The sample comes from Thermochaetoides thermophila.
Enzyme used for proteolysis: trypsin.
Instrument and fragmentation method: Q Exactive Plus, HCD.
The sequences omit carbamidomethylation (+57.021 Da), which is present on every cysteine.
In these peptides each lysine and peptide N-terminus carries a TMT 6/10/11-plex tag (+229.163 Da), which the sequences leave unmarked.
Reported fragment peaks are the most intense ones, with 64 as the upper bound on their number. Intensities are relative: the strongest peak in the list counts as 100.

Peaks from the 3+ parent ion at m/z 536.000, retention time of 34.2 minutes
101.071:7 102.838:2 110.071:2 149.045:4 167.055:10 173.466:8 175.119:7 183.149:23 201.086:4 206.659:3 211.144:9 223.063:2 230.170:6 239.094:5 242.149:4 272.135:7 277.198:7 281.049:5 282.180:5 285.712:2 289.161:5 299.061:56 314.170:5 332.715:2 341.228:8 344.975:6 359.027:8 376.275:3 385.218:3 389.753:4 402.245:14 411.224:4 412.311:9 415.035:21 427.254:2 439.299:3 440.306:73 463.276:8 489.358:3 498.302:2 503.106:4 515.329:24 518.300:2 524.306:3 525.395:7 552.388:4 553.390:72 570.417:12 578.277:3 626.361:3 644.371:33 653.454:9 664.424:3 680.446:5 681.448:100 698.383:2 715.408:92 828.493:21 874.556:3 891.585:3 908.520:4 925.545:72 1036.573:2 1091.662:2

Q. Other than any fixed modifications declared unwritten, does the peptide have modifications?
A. No modifications to list.

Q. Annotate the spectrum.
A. 175.119 is y1, 289.161 is y2, 402.245 is y3, 515.329 is y4, 644.371 is y5, 715.408 is y6, 828.493 is y7, 925.545 is y8, 463.276 is y8(2+), 440.306 is b2, 553.390 is b3, 681.448 is b4, 891.585 is b6, 1091.662 is b8, 272.135 is y2-NH3, 385.218 is y3-NH3, 498.302 is y4-NH3, 626.361 is y5-H2O, 698.383 is y6-NH3, 908.520 is y8-NH3, 1036.573 is y9-NH3, 518.300 is y9-H2O(2+), 664.424 is b4-NH3, 874.556 is b6-NH3, 412.311 is a2, 525.395 is a3, 653.454 is a4, 183.149 is internal PL-CO, 201.086 is internal AE, 211.144 is internal PL, 242.149 is internal LQ, 282.180 is internal PLA, 314.170 is internal LAE, 411.224 is internal PLAE, 427.254 is internal LAEL, 524.306 is internal PLAEL, 101.071 is Q immonium, 230.170 is intact tag

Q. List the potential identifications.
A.
- PILQPLAELINR (confident, 99%)

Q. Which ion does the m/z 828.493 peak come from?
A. m/z 828.493 is y7: the last 7 residues (LAELINR), charge 1+.

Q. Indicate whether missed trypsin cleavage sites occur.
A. Zero.